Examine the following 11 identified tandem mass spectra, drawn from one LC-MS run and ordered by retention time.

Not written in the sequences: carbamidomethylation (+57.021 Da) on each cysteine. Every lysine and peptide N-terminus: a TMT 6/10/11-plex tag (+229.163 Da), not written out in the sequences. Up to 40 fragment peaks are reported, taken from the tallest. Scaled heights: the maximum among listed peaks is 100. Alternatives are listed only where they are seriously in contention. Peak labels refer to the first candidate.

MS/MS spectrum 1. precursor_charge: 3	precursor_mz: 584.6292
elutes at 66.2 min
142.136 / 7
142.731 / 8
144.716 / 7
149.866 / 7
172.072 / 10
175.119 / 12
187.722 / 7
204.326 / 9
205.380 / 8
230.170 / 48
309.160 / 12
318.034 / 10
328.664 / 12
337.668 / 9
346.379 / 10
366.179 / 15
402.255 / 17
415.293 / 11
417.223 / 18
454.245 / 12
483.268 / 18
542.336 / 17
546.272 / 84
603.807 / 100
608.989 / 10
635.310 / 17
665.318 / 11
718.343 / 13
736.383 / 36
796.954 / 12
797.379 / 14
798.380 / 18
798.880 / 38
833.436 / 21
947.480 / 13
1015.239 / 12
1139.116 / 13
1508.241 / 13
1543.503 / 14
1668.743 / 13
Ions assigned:
y1: 175.12
y5: 483.27
y10(2+): 454.25
y15(2+): 603.81
y18(2+): 718.34
b4: 546.27
b14(2+): 635.31
y8-17: 736.38
y9-17: 833.44
y9-17(2+): 417.22
y11-17: 947.48
internal GGG: 172.07
cleaved tag: 230.17
Match: SGGDAGGGGGPGGRGPGPR
P(correct): 90%

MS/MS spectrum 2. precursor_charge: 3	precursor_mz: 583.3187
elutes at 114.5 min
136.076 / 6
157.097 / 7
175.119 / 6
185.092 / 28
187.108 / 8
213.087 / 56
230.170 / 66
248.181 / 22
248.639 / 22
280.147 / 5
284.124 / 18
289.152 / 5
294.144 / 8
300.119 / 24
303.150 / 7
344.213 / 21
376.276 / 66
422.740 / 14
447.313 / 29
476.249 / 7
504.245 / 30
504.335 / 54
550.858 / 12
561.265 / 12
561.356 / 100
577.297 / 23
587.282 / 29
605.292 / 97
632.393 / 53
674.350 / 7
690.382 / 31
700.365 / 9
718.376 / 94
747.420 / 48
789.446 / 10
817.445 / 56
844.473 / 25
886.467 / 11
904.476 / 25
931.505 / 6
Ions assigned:
y1: 376.28
y2: 447.31
y3: 504.34
y4: 561.36
y5: 632.39
y6: 747.42
y7: 844.47
y7(2+): 422.74
y8: 931.51
b1: 344.21
b2: 504.25
b3: 605.29
b4: 718.38
b5: 817.45
b6: 904.48
b3-18: 587.28
b4-18: 700.37
b6-18: 886.47
a2: 476.25
a3: 577.30
a4: 690.38
a5: 789.45
internal SP-28: 157.10
internal SP: 185.09
internal VS: 187.11
internal PD: 213.09
internal PDA: 284.12
internal SPD: 300.12
cleaved tag: 230.17
Match: NCTIVSPDAGGAK
P(correct): 99%

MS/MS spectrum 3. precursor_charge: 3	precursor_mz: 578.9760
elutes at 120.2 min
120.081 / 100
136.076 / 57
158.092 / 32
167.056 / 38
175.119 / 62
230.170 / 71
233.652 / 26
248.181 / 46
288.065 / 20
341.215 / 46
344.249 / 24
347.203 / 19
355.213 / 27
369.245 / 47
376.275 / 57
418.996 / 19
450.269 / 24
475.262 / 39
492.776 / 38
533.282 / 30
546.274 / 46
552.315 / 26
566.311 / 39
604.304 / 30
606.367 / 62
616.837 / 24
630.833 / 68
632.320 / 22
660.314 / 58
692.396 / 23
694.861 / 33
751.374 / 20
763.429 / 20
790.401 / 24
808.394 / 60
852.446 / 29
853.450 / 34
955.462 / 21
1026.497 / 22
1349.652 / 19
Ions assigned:
y1: 175.12
y3: 347.20
y4: 475.26
y5: 604.30
y6: 751.37
y7: 808.39
y8: 955.46
y9: 1026.50
y12: 1349.65
b4(2+): 355.21
b7(2+): 492.78
b8(2+): 566.31
b9(2+): 630.83
b10(2+): 694.86
y1-17: 158.09
b2-17(2+): 233.65
b4-17: 692.40
b5-17: 763.43
immonium F: 120.08
cleaved tag: 230.17
Match: RPPEAFGFEQATR
P(correct): 99%

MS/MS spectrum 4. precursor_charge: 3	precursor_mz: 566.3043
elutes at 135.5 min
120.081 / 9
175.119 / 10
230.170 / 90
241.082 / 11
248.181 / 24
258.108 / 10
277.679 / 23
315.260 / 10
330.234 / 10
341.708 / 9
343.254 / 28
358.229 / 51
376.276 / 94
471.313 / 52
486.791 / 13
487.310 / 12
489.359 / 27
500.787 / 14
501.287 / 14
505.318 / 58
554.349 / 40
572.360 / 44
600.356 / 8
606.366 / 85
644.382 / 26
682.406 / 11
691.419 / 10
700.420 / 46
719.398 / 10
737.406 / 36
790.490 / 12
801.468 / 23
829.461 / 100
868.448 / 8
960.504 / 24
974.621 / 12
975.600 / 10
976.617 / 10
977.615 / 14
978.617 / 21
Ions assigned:
y1: 376.28
y2: 505.32
y3: 606.37
y4: 737.41
y5: 868.45
b1: 358.23
b2: 471.31
b3: 572.36
b4: 700.42
b5: 829.46
b6: 960.50
y2-18: 487.31
y4-18: 719.40
b3-18: 554.35
b4-18: 682.41
a1: 330.23
a5: 801.47
internal QE: 258.11
cleaved tag: 230.17
Match: QLTQEMMTEK
P(correct): 99%

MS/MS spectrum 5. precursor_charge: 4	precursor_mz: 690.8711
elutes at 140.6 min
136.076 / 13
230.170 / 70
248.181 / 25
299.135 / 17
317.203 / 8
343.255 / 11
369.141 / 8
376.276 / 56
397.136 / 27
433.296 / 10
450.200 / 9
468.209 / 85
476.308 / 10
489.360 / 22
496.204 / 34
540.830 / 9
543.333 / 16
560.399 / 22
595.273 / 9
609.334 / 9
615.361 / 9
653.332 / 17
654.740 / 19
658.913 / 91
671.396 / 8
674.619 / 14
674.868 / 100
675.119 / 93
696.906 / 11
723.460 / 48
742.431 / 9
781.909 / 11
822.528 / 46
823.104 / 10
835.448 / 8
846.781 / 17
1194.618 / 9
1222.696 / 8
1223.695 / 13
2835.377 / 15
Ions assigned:
y1: 376.28
y4(2+): 476.31
y5(2+): 540.83
b1: 343.26
b3: 543.33
b4: 671.40
b5: 742.43
b9(2+): 653.33
precursor-64(4+): 674.87
immonium Y: 136.08
cleaved tag: 230.17
precursor-64(4+) isotope: 675.12
Match: LAEQAERYDEM(ox)VESMKK
P(correct): 90%

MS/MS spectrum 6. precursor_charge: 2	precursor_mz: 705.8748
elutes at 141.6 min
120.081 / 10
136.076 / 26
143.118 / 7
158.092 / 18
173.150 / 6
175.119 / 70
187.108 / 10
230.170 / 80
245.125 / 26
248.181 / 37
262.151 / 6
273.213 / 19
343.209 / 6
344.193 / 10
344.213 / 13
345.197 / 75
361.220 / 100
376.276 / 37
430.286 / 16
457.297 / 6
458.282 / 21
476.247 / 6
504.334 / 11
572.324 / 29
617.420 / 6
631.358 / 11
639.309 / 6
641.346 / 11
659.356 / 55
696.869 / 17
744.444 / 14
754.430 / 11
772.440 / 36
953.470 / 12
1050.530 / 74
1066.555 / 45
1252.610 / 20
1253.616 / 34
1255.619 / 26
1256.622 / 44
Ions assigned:
y1: 175.12
y2: 262.15
y3: 361.22
y4: 476.25
y5: 639.31
y8: 953.47
y9: 1066.56
b1: 345.20
b2: 458.28
b3: 572.32
b4: 659.36
b5: 772.44
b7: 1050.53
y1-17: 158.09
y2-17: 245.13
y3-18: 343.21
y3-17: 344.19
b4-18: 641.35
b5-18: 754.43
a2: 430.29
a4: 631.36
a5: 744.44
precursor-18(2+): 696.87
internal VS: 187.11
immonium Y: 136.08
cleaved tag: 230.17
Match: DINSLYDVSR
P(correct): 99%

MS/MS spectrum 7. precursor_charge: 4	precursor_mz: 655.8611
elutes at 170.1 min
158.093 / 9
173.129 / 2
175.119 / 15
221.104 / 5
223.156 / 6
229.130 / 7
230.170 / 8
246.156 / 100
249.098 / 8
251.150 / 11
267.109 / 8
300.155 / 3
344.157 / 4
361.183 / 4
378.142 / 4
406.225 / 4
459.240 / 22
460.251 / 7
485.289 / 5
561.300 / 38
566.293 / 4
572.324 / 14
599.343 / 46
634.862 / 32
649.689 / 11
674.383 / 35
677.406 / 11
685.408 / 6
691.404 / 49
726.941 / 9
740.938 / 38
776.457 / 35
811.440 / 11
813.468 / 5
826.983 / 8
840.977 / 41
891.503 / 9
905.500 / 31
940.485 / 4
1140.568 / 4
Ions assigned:
y1: 175.12
y2: 246.16
y3: 361.18
y4: 460.25
y5: 561.30
y6: 674.38
y7: 811.44
y7(2+): 406.23
y8: 940.49
y10: 1140.57
b2: 459.24
b3: 572.32
b4: 685.41
b5: 813.47
b6(2+): 485.29
b8(2+): 599.34
b9(2+): 634.86
b10(2+): 691.40
b11(2+): 740.94
b12(2+): 776.46
b13(2+): 840.98
b14(2+): 905.50
b15(3+): 649.69
y1-17: 158.09
y2-17: 229.13
y3-17: 344.16
internal HL-28: 223.16
internal EH-18: 249.10
internal HL: 251.15
internal EH: 267.11
internal LDA: 300.16
cleaved tag: 230.17
Match: NDLLQRLDALVAEEHLTVDAR
P(correct): 99%

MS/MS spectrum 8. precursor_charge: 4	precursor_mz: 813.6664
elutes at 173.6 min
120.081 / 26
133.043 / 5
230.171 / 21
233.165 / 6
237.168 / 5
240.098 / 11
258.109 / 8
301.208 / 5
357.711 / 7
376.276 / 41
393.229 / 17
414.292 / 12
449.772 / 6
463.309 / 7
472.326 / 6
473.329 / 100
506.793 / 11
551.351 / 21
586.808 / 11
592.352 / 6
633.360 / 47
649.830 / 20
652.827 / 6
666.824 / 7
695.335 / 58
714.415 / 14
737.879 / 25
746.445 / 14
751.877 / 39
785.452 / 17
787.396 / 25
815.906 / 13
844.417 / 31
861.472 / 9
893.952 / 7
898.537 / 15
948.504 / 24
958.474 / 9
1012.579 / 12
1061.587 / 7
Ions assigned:
y1: 376.28
y2: 473.33
y2(2+): 237.17
y3: 633.36
y4: 746.45
y5: 861.47
y6: 948.50
y7: 1061.59
b1: 301.21
b2: 414.29
b3: 551.35
b4: 714.42
b4(2+): 357.71
b5: 785.45
b5(2+): 393.23
b6: 898.54
b6(2+): 449.77
b7: 1012.58
b7(2+): 506.79
b8(2+): 586.81
b9(2+): 666.82
b10(2+): 695.34
b11(2+): 751.88
b12(2+): 787.40
b13(2+): 815.91
b14(2+): 844.42
b15(2+): 893.95
b16(2+): 958.47
internal EQ-18: 240.10
internal EQ: 258.11
immonium F: 120.08
immonium C(cam): 133.04
cleaved tag: 230.17
Match: AIHYALNCCGLAGGVEQFISDICPK
P(correct): 99%

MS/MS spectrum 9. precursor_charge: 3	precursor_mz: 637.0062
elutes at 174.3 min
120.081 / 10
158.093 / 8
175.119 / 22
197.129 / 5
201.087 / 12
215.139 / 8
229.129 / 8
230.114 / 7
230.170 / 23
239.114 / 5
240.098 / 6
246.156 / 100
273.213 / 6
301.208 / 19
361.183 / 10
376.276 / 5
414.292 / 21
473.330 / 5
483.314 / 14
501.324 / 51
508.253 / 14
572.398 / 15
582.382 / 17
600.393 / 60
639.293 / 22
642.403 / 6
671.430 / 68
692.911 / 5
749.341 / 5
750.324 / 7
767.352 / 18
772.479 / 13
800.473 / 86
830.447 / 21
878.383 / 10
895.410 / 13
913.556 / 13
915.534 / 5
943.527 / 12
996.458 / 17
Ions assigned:
y1: 175.12
y2: 246.16
y3: 361.18
y4: 508.25
y5: 639.29
y6: 767.35
y7: 895.41
y8: 996.46
b1: 301.21
b2: 414.29
b3: 501.32
b4: 600.39
b5: 671.43
b6: 800.47
b7: 913.56
y1-17: 158.09
y2-17: 229.13
y6-18: 749.34
y6-17: 750.32
y7-17: 878.38
b3-18: 483.31
b4-18: 582.38
a1: 273.21
a3: 473.33
a4: 572.40
a6: 772.48
internal LT-18: 197.13
internal AE: 201.09
internal LT: 215.14
internal TQ: 230.11
immonium F: 120.08
cleaved tag: 230.17
Match: ALSVAELTQQMFDAR
P(correct): 99%

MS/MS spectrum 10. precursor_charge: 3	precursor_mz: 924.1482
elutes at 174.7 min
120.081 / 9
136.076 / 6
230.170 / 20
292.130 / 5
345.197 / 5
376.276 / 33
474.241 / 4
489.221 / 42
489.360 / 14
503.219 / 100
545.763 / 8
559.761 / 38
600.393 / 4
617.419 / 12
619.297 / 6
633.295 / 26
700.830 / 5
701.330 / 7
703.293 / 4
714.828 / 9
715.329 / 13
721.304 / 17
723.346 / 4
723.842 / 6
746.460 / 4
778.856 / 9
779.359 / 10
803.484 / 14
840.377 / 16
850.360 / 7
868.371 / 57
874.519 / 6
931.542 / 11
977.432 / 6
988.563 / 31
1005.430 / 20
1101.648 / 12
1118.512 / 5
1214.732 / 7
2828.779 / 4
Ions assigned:
y1: 376.28
y2: 489.36
y3: 617.42
y4: 746.46
y5: 803.48
y6: 874.52
y7: 931.54
y8: 988.56
y9: 1101.65
y10: 1214.73
b1: 345.20
b2: 474.24
b4: 721.30
b5: 868.37
b6: 1005.43
b6(2+): 503.22
b7: 1118.51
b7(2+): 559.76
b8(2+): 633.30
b9(2+): 714.83
b10(2+): 778.86
y3-17: 600.39
b4-18: 703.29
b5-18: 850.36
a5: 840.38
a6: 977.43
internal YQ: 292.13
immonium F: 120.08
immonium Y: 136.08
cleaved tag: 230.17
b9(2+) isotope: 715.33
b10(2+) isotope: 779.36
Match: DECSFHIFYQLLGGAGEQLK
P(correct): 99%

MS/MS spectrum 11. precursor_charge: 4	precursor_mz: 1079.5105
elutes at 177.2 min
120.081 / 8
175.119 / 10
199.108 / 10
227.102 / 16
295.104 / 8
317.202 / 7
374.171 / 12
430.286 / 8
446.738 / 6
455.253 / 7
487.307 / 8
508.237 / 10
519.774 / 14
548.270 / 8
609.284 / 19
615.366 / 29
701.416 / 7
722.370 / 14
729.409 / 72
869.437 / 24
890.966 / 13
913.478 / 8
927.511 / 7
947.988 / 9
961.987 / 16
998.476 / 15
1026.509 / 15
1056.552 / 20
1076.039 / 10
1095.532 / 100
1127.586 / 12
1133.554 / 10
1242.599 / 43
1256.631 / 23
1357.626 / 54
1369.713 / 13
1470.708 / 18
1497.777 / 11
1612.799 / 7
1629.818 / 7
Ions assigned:
y1: 175.12
y4: 508.24
y5: 609.28
y6: 722.37
y7: 869.44
y8: 998.48
y9: 1095.53
y9(2+): 548.27
y10: 1242.60
y11: 1357.63
y12: 1470.71
b1: 317.20
b2: 430.29
b3: 487.31
b4: 615.37
b5: 729.41
b7: 927.51
b8: 1056.55
b9: 1127.59
b10: 1256.63
b11: 1369.71
b12: 1497.78
b13: 1612.80
a5: 701.42
internal PT: 199.11
internal PE: 227.10
internal FPE: 374.17
immonium F: 120.08
Match: SLGQNPTEAELQDM(ox)INEVDADGNGTIDFPEFLTMMAR
P(correct): 99%

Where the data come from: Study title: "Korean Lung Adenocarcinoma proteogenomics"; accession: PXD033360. Source species: Homo sapiens. Recorded for this sample: material: lung tissue; clinical group: never-smoker lung adenocarcinoma without EGFR or ALK alteration; extract: tryptic peptides, high-pH reversed-phase fraction, global proteome; fraction: 14. Proteolytic enzyme: trypsin. The spectra come from Q Exactive, and fragmentation was by HCD.